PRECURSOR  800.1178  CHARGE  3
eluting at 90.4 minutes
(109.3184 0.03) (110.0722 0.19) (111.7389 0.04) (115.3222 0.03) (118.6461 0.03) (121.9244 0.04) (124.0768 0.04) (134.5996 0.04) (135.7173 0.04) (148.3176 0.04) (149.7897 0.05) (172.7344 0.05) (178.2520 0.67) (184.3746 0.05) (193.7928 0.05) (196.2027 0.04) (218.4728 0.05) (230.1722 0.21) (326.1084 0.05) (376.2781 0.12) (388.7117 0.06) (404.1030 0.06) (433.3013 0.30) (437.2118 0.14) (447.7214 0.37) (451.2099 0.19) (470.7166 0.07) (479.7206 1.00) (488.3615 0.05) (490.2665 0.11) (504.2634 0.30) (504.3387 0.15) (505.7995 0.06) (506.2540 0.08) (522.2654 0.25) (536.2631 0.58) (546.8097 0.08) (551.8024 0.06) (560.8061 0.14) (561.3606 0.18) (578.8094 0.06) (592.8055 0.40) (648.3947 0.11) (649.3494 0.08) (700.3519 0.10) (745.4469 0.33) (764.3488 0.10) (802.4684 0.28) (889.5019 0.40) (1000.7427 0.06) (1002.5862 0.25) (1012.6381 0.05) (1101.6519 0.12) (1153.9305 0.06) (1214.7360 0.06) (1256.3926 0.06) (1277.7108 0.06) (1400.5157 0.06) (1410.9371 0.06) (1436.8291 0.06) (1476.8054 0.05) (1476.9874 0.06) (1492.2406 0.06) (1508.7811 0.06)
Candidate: (+229.16)-M(+31.99)EQNHGLLIVLSGPSGAGK(+229.16)
Posterior probability: 0.90
Precursor mass error: +9.3 ppm
Intensity explained: 57%
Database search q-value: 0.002
Protein match: Guanylate kinase (gmk, Q24TX4)
Species: Desulfitobacterium hafniense
Order not shown by the fragments: M1-N4
Assigned peaks: 110.0722 Imm-H, 230.1722 cleaved tag, 376.2781 y(1), 433.3013 y(2), 451.2099 b(5)^2+, 470.7166 b(6)-H2O^2+, 479.7206 b(6)^2+, 504.3387 y(3), 536.2631 b(7)^2+, 561.3606 y(4), 592.8055 b(8)^2+, 648.3947 y(5), 649.3494 b(9)^2+, 745.4469 y(6), 764.3488 b(4), 802.4684 y(7), 889.5019 y(8), 1002.5862 y(9), 1101.6519 y(10), 1214.7360 y(11)

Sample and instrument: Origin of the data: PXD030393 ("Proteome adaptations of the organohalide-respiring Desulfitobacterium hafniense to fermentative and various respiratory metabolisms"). Derived from Desulfitobacterium hafniense DCB-2. Sample details: strain: DCB-2; material: cells; extract: OFF-Gel peptide fraction; fraction: 09. Proteins were proteolysed with trypsin. For these measurements the instrument was Orbitrap Fusion Lumos and fragmentation was done by HCD.